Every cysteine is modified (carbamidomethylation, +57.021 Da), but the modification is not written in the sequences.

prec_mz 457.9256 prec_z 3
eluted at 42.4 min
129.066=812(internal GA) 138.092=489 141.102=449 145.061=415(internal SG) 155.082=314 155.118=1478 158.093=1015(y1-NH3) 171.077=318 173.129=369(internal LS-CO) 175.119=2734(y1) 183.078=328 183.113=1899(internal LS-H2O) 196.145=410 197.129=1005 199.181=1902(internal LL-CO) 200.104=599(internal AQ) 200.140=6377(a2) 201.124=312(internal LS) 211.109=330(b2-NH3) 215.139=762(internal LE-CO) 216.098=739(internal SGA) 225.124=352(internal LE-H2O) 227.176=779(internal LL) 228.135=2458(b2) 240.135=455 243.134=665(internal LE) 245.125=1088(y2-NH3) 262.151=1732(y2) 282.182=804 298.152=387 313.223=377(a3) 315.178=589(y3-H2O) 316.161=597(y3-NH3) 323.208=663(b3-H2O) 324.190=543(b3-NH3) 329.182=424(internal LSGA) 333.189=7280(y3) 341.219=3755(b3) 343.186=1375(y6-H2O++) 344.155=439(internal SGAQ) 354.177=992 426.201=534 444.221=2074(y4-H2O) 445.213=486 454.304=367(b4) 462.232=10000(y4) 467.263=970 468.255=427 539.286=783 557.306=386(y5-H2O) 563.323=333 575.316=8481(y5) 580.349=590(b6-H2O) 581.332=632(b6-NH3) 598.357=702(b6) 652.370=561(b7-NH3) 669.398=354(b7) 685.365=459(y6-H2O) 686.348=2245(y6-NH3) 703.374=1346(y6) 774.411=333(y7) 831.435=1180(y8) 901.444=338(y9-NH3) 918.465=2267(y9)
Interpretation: NLLLSGAQLEASR
Confidence in the match: confident
Precursor error: +2.3 ppm; Share of listed intensity explained: 87%

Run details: The material is from Homo sapiens. Digestion protease: trypsin. The fragmentation method was HCD.